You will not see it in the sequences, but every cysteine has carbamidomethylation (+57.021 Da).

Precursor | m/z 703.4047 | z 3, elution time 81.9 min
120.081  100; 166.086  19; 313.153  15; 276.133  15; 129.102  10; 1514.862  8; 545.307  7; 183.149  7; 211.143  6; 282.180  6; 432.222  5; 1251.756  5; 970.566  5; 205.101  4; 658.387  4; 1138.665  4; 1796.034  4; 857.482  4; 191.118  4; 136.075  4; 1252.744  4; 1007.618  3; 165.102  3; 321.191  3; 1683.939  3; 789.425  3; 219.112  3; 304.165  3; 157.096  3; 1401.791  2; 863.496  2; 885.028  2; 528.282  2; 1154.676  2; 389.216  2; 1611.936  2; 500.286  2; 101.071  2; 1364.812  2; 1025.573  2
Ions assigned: y1 = 166.086, y2 = 313.153, b2 = 157.096, b3 = 304.165, b4 = 432.222, b5 = 545.307, b6 = 658.387, b7 = 789.425, b12 = 1401.791, b13 = 1514.862, b14 = 1611.936, b16 = 1796.034, b5-17 = 528.282, a2 = 129.102, internal IP-28 = 183.149, internal AF-28 = 191.118, internal IP = 211.143, internal AF = 219.112, internal FQ = 276.133, internal PLA = 282.180, internal FQI = 389.216, Imm-Q = 101.071, Imm-F = 120.081
Suggested sequence: GVFQILMKNKELIPLAFF (99%)
Modifications: none; Chemical formula: C103H162N22O23S; Calculated monoisotopic mass: 2107.1904 Da; Protein match: Normal mucosa of esophagus-specific gene 1 protein (Nmes1, Q810Q5); Location: 2-19; Taxon: Mus musculus

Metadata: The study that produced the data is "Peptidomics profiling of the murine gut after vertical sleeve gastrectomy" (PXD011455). The analysed material came from Mus musculus. Sample conditions: extract: 80% acetonitrile supernatant, HLB solid phase extraction, reduced and alkylated peptides. The peptides were not produced by a protease digestion step. Recorded on Q Exactive.